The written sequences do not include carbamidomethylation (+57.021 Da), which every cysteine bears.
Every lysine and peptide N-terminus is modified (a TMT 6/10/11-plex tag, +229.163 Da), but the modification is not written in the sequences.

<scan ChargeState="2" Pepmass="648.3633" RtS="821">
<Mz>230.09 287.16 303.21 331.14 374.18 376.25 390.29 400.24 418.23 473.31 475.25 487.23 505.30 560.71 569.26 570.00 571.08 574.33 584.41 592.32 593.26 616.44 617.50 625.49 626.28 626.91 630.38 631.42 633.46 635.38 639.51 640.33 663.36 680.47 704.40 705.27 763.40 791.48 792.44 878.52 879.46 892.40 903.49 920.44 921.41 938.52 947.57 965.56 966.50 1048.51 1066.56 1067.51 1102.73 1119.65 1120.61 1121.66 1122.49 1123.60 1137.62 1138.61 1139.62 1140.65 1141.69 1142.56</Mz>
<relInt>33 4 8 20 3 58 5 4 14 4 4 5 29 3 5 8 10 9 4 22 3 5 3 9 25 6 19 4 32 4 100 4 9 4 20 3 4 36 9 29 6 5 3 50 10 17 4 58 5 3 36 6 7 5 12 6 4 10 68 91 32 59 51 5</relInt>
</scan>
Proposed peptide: TSSSAQEK, 99%
Elemental formula: C48[13C]8H96N12[15N]2O20
Monoisotopic mass: 1294.7134 Da
Mass error: -1.1 ppm
Explained intensity: 49%
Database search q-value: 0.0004
Protein's organism: Mus musculus
Precursor neutral mass: 1294.712 Da
Order taken from the database: Q6-E7
Fragment annotation: 376.25 = y1, 633.46 = y3, 704.40 = y4, 791.48 = y5, 878.52 = y6, 965.56 = y7, 331.14 = b1, 418.23 = b2, 592.32 = b4, 663.36 = b5, 920.44 = b7, 616.44 = y3-NH3, 947.57 = y7-H2O, 400.24 = b2-H2O, 574.33 = b4-H2O, 903.49 = b7-NH3, 303.21 = a1, 390.29 = a2, 635.38 = a5, 763.40 = a6, 505.30 = b3 or y2, 639.51 = p-H2O++, 593.26 = b4 13C, 705.27 = y4 13C, 792.44 = y5 13C, 879.46 = y6 13C, 921.41 = b7 13C, 966.50 = y7 13C

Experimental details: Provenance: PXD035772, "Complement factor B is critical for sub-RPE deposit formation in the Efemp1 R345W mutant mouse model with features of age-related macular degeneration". Species of origin: Mus musculus. Peptides were generated by digestion with trypsin. These are CID spectra acquired on Orbitrap Fusion Lumos. Low-resolution MS/MS; allow 0.5 m/z on fragment masses.